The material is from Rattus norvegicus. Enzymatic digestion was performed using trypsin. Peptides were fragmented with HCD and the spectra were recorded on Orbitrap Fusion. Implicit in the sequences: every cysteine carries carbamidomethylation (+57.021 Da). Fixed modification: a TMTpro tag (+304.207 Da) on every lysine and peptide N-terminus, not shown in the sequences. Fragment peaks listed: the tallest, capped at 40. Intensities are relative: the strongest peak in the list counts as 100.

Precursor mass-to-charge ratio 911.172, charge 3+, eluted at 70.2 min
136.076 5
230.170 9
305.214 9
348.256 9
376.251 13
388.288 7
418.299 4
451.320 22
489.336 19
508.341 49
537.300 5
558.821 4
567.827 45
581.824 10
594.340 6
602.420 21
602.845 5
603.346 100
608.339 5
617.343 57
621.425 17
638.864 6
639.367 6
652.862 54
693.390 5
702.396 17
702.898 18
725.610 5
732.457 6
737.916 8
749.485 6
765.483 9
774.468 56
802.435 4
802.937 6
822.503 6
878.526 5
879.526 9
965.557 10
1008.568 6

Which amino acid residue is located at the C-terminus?
It is lysine (K).

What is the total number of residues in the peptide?
It contains 21 residues.

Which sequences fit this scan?
ALIYGGEM[+15.9949]AAAVAEVSEQLGK (90%)

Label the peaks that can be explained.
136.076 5 imm. Y
230.170 9 ?
305.214 9 whole tag
348.256 9 a1
376.251 13 b1
388.288 7 ?
418.299 4 ?
451.320 22 y1
489.336 19 b2
508.341 49 y2
537.300 5 ?
558.821 4 ?
567.827 45 ?
581.824 10 ?
594.340 6 ?
602.420 21 b3
602.845 5 ?
603.346 100 ?
608.339 5 ?
617.343 57 ?
621.425 17 y3
638.864 6 ?
639.367 6 ?
652.862 54 ?
693.390 5 ?
702.396 17 ?
702.898 18 ?
725.610 5 ?
732.457 6 y4-NH3
737.916 8 ?
749.485 6 y4
765.483 9 b4
774.468 56 ?
802.435 4 ?
802.937 6 ?
822.503 6 b5
878.526 5 y5
879.526 9 b6
965.557 10 y6
1008.568 6 b7

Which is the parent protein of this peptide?
Long-chain fatty acid transport protein 1 (Slc27a1, P97849), residues 178 to 198.

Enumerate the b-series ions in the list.
b1, b2, b3, b4, b5, b6 and b7.

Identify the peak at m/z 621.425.
The peak at m/z 621.425 belongs to y3, i.e. the last 3 residues (LGK), charge 1+.

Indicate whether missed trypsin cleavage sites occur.
None were missed.